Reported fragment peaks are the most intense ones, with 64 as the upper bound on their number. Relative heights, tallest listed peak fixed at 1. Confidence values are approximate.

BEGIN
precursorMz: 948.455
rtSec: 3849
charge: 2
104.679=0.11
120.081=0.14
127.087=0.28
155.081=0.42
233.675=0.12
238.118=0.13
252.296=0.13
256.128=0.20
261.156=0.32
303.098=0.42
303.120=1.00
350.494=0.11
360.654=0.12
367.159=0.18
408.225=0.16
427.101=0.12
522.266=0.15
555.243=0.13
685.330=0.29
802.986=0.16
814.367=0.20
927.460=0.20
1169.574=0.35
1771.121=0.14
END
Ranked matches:
1) GPTEDQVEILEYNFNK, very high, 99%
Molecular formula: C84H126N20O30; Theoretical neutral mass: 1894.8949 Da; Intensity explained: 54%; Precursor neutral mass: 1894.895 Da; Termini: one end was not made by the enzyme
Peak annotations: 261.156 y2 | 408.225 y3 | 522.266 y4 | 685.330 y5 | 814.367 y6 | 927.460 y7 | 1169.574 y9 | 155.081 b2 | 256.128 b3 | 238.118 b3-H2O | 367.159 b4-H2O | 127.087 a2 | 120.081 imm F

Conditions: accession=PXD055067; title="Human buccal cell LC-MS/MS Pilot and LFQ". Species of origin: Homo sapiens. Sample conditions: material: buccal epithelial cells; clinical group: healthy control. The sample was digested using trypsin. The instrument in this experiment was Q Exactive HF-X; ions were fragmented by HCD.